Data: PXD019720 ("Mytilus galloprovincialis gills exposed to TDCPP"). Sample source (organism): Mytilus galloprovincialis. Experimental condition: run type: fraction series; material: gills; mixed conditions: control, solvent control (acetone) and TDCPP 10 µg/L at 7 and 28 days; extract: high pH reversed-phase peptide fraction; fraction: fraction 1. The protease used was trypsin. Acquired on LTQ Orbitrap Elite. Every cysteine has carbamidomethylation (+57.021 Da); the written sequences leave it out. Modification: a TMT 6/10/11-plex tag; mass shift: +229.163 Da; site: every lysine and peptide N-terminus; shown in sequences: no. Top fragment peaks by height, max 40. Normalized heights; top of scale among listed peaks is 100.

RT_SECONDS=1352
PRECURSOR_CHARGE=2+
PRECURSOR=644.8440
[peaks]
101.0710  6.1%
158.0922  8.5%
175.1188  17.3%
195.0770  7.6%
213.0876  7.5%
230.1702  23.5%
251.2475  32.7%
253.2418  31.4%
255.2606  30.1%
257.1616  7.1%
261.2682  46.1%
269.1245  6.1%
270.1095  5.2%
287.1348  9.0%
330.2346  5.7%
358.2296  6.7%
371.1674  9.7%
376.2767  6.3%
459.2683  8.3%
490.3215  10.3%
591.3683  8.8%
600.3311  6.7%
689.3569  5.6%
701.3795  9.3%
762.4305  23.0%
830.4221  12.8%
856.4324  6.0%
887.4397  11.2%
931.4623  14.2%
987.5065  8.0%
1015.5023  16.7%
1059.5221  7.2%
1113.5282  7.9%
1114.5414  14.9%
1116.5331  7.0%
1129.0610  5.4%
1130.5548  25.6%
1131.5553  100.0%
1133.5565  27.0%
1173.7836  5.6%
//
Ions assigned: [(101.07, "imm Q"), (158.09, "y1-NH3"), (175.12, "y1"), (230.17, "cleaved tag"), (257.16, "y2-NH3"), (330.23, "a1"), (358.23, "b1"), (459.27, "y4"), (600.33, "b3"), (689.36, "y6"), (701.38, "b4"), (830.42, "b5"), (887.44, "b6"), (931.46, "y8"), (987.51, "a7"), (1015.50, "b7")]
Sequences that fit:
  QNQTEGQVR: very strong
Modifications: only the fixed ones | Molecular formula: C49[13C]4H90N17[15N]O19 | Mass error: +0.0 ppm | Intensity explained: 28% | Protein match: Bifunctional polynucleotide phosphatase/kinase (MGAL_10B068040, A0A8B6GZQ1) | Location: 353-361 | Protein's organism: Mytilus galloprovincialis